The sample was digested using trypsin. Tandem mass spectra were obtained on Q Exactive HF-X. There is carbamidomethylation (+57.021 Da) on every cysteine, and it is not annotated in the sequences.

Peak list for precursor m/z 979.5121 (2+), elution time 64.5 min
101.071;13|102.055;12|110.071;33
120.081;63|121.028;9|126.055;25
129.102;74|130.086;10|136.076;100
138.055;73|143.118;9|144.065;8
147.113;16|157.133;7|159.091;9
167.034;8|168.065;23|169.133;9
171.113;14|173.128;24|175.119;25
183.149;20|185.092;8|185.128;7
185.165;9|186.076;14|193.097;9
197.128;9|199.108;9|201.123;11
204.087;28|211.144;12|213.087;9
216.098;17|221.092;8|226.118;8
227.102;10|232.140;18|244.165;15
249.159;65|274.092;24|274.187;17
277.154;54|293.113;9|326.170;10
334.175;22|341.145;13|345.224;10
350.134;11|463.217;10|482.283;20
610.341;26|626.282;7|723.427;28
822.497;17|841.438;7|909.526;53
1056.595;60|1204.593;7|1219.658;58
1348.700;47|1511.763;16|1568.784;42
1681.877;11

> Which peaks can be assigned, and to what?
101.071 -> immonium Q | 102.055 -> immonium E | 110.071 -> immonium H | 120.081 -> immonium F | 136.076 -> immonium Y | 143.118 -> LG-CO internal | 171.113 -> LG internal | 175.119 -> y1 | 193.097 -> GY-CO internal | 221.092 -> GY internal | 232.140 -> y2 | 249.159 -> a2 | 277.154 -> b2 | 293.113 -> YE internal | 334.175 -> YLG internal | 345.224 -> y3 | 350.134 -> GYE internal | 463.217 -> LGYE internal | 482.283 -> y4 | 610.341 -> y5 | 723.427 -> y6 | 822.497 -> y7 | 841.438 -> y14^2 | 909.526 -> y8 | 1056.595 -> y9 | 1219.658 -> y10 | 1511.763 -> y12 | 1568.784 -> y13 | 1681.877 -> y14

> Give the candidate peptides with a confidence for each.
LYLGYEYFSVIQHLGR (prob. 0.99)

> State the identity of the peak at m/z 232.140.
For m/z 232.140, the assignment is y2: the last 2 residues (GR), charge 1+.

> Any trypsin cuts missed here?
Zero missed sites.

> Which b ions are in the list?
b2.